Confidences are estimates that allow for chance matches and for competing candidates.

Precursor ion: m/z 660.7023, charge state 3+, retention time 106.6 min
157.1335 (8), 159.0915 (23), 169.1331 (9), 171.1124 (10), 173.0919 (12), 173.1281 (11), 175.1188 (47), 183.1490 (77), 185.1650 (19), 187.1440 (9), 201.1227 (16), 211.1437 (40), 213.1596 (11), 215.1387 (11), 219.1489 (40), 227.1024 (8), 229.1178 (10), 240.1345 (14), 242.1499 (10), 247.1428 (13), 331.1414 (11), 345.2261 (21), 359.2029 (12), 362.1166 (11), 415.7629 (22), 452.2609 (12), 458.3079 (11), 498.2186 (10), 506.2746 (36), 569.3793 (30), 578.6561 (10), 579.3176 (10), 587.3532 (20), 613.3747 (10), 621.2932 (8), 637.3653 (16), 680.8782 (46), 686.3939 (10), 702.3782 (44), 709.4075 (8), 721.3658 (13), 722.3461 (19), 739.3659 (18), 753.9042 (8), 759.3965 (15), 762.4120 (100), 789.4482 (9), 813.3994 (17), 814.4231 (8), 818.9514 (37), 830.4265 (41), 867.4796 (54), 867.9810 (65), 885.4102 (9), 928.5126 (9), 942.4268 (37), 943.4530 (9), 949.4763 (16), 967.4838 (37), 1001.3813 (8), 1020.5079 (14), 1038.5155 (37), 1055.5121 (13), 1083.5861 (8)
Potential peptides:
* VFPLYSTNIDSITVVRR 0.90
PTMs: none
Chemical formula: C90H146N24O26
Calculated monoisotopic mass: 1979.0840 Da
Mass error: +0.5 ppm
Intensity explained: 35%
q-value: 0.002
Source protein: Large ribosomal subunit protein bL19 (rplS, Q5LNE8)
Protein's organism: Ruegeria pomeroyi
Measured neutral mass: 1979.085 Da
Fragment ions:
175.12 y1+
219.15 a2+
247.14 b2+
415.76 y7++
578.66 y15+++
613.37 y5-NH3+
637.37 y11++
680.88 y12++
753.90 y13-NH3++
762.41 y13++
818.95 y14++
867.48 y15++
867.98 y15++ isotope
928.51 y8-NH3+

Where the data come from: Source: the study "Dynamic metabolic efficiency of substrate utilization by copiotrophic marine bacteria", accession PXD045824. The study covers Alteromonas macleodii and Ruegeria pomeroyi DSS-3. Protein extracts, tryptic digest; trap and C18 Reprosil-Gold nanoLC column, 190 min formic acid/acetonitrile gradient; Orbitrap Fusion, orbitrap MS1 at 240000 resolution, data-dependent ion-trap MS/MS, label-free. Protein digestion was performed with trypsin. Measurements were performed with Orbitrap Fusion as the instrument.